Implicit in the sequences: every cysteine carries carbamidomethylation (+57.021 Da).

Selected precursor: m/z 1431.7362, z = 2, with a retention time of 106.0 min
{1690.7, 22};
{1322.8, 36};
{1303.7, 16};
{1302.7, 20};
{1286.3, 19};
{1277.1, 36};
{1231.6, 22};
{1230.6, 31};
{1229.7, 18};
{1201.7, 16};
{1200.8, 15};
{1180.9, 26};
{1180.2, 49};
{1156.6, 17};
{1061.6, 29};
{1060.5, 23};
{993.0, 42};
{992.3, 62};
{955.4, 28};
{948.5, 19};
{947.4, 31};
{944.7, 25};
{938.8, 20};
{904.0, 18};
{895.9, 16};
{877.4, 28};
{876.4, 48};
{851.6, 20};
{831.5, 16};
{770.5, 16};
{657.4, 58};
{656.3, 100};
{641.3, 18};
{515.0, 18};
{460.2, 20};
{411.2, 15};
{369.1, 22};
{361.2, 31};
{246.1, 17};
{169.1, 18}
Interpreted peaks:
* 246.1 = y2 +VK
* 361.2 = y3 +D
* 460.2 = y4 +V
* 656.3 = y6 +PV
* 876.4 = y8 +GY
* 947.4 = y9 +A
* 1060.5 = y10 +L
* 1230.6 = y12 +GI
* 1200.8 = y24++
* 641.3 = b6-H2O
* 1156.6 = y11-NH3 or b11-NH3
* 877.4 = y8 13C
* 948.5 = y9 13C
* 1231.6 = y12 13C
Peptide: EYIGPVDTGIQGAMEAGILAGYPVVDVK
Conf.: probable, 90%
Backbone bonds with an ion: 9 of 27; Organism: Filifactor alocis; Neutral mass: 2861.458 Da; Order not shown by the fragments: E1-G4, P5-A16, G17-I18, G21-Y22, P23-V24, V27-K28

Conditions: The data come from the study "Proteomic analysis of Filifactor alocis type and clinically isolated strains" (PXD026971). Organism: Filifactor alocis. Conditions of this sample: material: cells; medium: fastidious anaerobe agar; time: 3 days; extract: tryptic digest (PreOmics iST). Protease for the digest: trypsin. Fragmentation: HCD; instrument: Orbitrap Fusion. Fragment masses are of low resolution, good to about 0.5 m/z.